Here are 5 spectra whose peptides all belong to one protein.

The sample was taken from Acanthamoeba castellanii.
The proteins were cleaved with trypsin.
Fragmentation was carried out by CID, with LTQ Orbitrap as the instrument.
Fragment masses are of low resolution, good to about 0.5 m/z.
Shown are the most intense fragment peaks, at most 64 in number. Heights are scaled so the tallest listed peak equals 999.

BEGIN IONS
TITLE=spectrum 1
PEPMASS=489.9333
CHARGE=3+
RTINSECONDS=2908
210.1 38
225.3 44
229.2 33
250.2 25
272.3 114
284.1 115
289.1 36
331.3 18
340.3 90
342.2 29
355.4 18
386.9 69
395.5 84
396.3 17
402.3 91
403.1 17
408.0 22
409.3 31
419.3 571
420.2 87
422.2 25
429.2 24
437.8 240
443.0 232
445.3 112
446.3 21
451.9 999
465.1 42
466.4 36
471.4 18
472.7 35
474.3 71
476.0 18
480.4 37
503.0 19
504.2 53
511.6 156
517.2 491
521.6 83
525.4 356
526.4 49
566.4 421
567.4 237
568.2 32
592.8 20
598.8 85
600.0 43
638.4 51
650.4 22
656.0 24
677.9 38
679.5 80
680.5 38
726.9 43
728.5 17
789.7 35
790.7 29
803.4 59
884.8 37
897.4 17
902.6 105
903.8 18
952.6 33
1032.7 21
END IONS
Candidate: GGAVHVPGNLFFPR
How sure: confident
Peak labels: y2 +PR at 272.3 | y3 +F at 419.3 | y4 +F at 566.4 | y5 +L at 679.5 | y5++ at 340.3 | y8++ +PGN at 474.3 | b5 at 422.2 | b10 at 902.6 | b10++ at 451.9 | b11++ +F at 525.4 | b12++ +F at 598.8 | y3-NH3 at 402.3 | b10-H2O++ at 443.0 | b13-H2O++ at 638.4 | b9++ or y10+++ at 395.5 | y3 iso1 at 420.2 | y5 iso1 at 680.5

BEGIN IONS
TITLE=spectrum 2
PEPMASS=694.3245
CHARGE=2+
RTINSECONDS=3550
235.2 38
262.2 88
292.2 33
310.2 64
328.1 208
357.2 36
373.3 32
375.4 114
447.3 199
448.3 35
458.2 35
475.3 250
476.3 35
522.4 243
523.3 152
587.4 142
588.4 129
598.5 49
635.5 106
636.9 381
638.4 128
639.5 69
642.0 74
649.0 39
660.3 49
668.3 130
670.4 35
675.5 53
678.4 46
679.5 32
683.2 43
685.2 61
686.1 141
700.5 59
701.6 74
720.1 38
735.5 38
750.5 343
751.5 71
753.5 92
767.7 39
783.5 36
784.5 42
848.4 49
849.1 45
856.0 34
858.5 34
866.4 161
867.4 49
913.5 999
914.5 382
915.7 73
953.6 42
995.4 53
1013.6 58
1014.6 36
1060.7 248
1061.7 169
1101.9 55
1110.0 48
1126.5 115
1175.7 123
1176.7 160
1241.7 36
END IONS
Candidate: DPDFYDIFIDK
How sure: confident
Peak labels: y2 +DK at 262.2 | y3 +I at 375.4 | y4 +F at 522.4 | y5 +I at 635.5 | y6 +D at 750.5 | y7 +Y at 913.5 | y8 +F at 1060.7 | y9 +D at 1175.7 | y10++ +P at 636.9 | b3 +DPD at 328.1 | b4 +F at 475.3 | b5 +Y at 638.4 | b6 +D at 753.5 | b7 +I at 866.4 | b8 +F at 1013.6 | b9 +I at 1126.5 | b10 +D at 1241.7 | b3-H2O at 310.2 | b6-H2O at 735.5 | b7-H2O at 848.4 | b8-H2O at 995.4 | a4 at 447.3 | b4 iso1 at 476.3 | b5 iso1 at 639.5 | y6 iso1 at 751.5 | b7 iso1 at 867.4 | y7 iso1 at 914.5 | b8 iso1 at 1014.6 | y8 iso1 at 1061.7

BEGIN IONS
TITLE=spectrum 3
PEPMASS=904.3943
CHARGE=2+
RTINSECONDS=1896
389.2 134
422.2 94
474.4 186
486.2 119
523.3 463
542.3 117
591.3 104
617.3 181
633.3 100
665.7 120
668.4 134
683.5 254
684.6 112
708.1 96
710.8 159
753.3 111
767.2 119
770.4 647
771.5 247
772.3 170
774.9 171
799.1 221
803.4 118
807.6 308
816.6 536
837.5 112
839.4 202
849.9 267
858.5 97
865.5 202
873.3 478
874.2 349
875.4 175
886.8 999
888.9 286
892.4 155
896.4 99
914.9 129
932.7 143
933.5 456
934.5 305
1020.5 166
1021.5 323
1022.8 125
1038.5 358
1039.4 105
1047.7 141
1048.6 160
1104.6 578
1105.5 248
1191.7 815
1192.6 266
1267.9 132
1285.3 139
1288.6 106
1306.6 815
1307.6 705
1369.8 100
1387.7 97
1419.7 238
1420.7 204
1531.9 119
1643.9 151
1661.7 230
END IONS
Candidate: ASTEIDSGNYSC(cam)TFQK
How sure: confident
Peak labels: y3 +FQK at 422.2 | y4 +T at 523.3 | y5 +C(cam) at 683.5 | y6 +S at 770.4 | y7 +Y at 933.5 | y8 +N at 1047.7 | y9 +G at 1104.6 | y10 +S at 1191.7 | y11 +D at 1306.6 | y12 +I at 1419.7 | y13++ +E at 774.9 | b4 at 389.2 | b6 +ID at 617.3 | b10 at 1038.5 | b15 at 1661.7 | y6-NH3 at 753.3 | y11-H2O at 1288.6 | y14-H2O++ at 816.6 | b10-H2O at 1020.5 | b10-NH3 at 1021.5 | b15-H2O at 1643.9 | a5 at 474.4 | y5 iso1 at 684.6 | y6 iso1 at 771.5 | y7 iso1 at 934.5 | b10 iso1 at 1039.4 | y9 iso1 at 1105.5 | y10 iso1 at 1192.6 | y11 iso1 at 1307.6 | y12 iso1 at 1420.7

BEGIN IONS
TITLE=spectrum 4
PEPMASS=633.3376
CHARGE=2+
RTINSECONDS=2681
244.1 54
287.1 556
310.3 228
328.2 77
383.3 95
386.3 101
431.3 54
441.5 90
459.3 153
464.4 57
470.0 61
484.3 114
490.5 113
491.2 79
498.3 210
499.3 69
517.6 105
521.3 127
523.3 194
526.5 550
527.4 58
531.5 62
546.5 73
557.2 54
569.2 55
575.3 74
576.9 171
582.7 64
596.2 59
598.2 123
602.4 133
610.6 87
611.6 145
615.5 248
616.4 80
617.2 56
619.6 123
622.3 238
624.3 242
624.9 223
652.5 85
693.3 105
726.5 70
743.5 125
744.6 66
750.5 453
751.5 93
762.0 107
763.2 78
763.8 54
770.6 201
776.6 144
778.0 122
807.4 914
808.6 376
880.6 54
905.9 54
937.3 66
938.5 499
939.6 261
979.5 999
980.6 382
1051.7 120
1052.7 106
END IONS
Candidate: ITIMGGAVHVPGN
How sure: confident
Peak labels: y3 +PGN at 287.1 | y4 +V at 386.3 | y5 +H at 523.3 | y6 +V at 622.3 | y7 +A at 693.3 | y8 +G at 750.5 | y9 +G at 807.4 | y10 +M at 938.5 | y11 +I at 1051.7 | y11++ at 526.5 | y12++ +T at 576.9 | b3 +ITI at 328.2 | b4 +M at 459.3 | b8 at 743.5 | b9 +H at 880.6 | b10 +V at 979.5 | b10++ at 490.5 | b3-H2O at 310.3 | b5-H2O at 498.3 | a4 at 431.3 | prec-H2O++ at 624.3 | b8 iso1 at 744.6 | y8 iso1 at 751.5 | y9 iso1 at 808.6 | y10 iso1 at 939.6 | b10 iso1 at 980.6

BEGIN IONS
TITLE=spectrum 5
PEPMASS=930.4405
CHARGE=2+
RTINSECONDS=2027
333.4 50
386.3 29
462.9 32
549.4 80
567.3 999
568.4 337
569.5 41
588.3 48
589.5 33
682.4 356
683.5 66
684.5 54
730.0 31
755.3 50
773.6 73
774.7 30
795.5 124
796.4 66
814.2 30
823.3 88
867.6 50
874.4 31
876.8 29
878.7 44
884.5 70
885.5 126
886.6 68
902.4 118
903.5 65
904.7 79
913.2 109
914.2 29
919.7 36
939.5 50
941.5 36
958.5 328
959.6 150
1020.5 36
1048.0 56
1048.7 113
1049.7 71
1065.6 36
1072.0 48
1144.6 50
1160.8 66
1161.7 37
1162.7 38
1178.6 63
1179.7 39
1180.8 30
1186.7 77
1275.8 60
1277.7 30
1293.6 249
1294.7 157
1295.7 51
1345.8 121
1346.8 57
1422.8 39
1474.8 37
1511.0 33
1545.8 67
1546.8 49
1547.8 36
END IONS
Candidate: NTVAEC(cam)NIYLDPHSAR
How sure: confident
Peak labels: y3 +SAR at 333.4 | y5 +PH at 567.3 | y6 +D at 682.4 | y7 +L at 795.5 | y8 +Y at 958.5 | y11 +C(cam)NI at 1345.8 | y12 +E at 1474.8 | y13 +A at 1545.8 | y14++ +V at 823.3 | b4 at 386.3 | b8 at 902.4 | b9 +Y at 1065.6 | b10 +L at 1178.6 | b11 +D at 1293.6 | y5-H2O at 549.4 | y8-NH3 at 941.5 | b8-H2O at 884.5 | b8-NH3 at 885.5 | y5 iso1 at 568.4 | y6 iso1 at 683.5 | y7 iso1 at 796.4 | b8-NH3 iso1 at 886.6 | b8 iso1 at 903.5 | y8 iso1 at 959.6 | b10 iso1 at 1179.7 | b11 iso1 at 1294.7 | y11 iso1 at 1346.8 | y13 iso1 at 1546.8

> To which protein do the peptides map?
Inosineuridine preferring nucleoside hydrolase family protein (ACA1_101060, L8GG65).

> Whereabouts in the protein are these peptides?
ASTEIDSGNYSCTFQK (104-119), ITIMGGAVHVPGN (173-185), GGAVHVPGNLFFPR (177-190), NTVAECNIYLDPHSAR (195-210), DPDFYDIFIDK (323-333).

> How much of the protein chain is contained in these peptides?
They account for 61 of the protein's 340 residues (18%).